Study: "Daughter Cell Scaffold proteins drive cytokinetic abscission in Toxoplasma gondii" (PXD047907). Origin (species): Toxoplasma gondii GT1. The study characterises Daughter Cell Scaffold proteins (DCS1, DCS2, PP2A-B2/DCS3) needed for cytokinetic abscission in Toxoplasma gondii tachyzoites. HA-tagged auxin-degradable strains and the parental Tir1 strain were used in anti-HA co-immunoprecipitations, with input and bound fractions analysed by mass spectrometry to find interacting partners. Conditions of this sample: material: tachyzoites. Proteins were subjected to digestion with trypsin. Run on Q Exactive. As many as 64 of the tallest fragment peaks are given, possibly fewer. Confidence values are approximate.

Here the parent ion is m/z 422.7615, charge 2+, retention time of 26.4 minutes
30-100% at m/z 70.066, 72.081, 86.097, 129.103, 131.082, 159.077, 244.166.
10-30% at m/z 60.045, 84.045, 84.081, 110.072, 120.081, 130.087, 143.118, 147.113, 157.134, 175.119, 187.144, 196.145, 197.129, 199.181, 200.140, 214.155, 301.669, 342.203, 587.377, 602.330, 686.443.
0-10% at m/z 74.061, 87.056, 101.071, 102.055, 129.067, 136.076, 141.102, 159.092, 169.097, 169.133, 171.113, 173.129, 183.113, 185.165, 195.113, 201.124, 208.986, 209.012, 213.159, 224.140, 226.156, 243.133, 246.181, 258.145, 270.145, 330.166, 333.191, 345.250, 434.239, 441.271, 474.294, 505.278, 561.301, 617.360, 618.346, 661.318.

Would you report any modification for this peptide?
None to report.

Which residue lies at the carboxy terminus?
K (lysine).

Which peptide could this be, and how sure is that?
SAVLEVVK
Probability correct: 99%

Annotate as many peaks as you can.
{"60.045": "a1", "72.081": "Imm-V", "84.045": "Imm-E-H2O", "84.081": "Imm-K-NH3", "86.097": "Imm-L/I", "102.055": "Imm-E", "129.103": "y1-H2O", "130.087": "y1-NH3", "131.082": "a2", "147.113": "y1", "159.077": "b2", "246.181": "y2", "258.145": "b3", "342.203": "int(VLE)", "345.250": "y3", "441.271": "int(VLEV)", "474.294": "y4", "587.377": "y5", "686.443": "y6"}

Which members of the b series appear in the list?
b2 and b3.

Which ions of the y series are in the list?
y1, y2, y3, y4, y5 and y6.

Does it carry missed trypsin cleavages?
Missed sites: 0.